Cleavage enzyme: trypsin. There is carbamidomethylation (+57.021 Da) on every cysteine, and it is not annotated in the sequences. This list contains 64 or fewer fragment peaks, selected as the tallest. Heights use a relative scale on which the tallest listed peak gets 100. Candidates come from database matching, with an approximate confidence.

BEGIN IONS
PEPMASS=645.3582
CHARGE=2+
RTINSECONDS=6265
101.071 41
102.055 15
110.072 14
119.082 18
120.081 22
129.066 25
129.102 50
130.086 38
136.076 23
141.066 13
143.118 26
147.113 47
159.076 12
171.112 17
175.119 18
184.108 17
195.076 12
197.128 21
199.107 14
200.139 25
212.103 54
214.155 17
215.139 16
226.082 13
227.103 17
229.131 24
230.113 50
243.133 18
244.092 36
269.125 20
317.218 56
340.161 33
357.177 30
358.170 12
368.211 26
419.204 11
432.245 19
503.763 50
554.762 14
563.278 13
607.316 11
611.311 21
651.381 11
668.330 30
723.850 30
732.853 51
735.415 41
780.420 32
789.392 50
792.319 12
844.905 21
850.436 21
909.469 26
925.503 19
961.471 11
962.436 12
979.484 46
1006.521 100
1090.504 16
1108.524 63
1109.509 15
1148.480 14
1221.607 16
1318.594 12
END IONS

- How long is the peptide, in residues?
  11 residues in total.

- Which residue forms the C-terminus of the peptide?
  Arginine (R)

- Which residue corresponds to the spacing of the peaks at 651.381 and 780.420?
  The difference is 129.039, which corresponds to glutamate (E), residue mass 129.043.

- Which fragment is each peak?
  - 102.055: imm. E
- 136.076: imm. Y
- 143.118: a2
- 171.112: b2
- 175.119: y1
- 503.763: y8(2+)
- 651.381: y5
- 780.420: y6
- 909.469: y7
- 1006.521: y8

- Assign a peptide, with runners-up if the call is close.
  GIIPEEYVLTR
Chance of being right: 0.99
Alternative assignments: none
Another precursor seems to contribute: AGTQIENIEEDFRDGLK, charge 3, m/z 645.65; its peaks: b2 129.066, y1 147.113, b3 230.113, y3 317.218, b4 358.170, y4 432.245, y6 735.415, y7 850.436, y8 979.484, y9 1108.524, y10 1221.607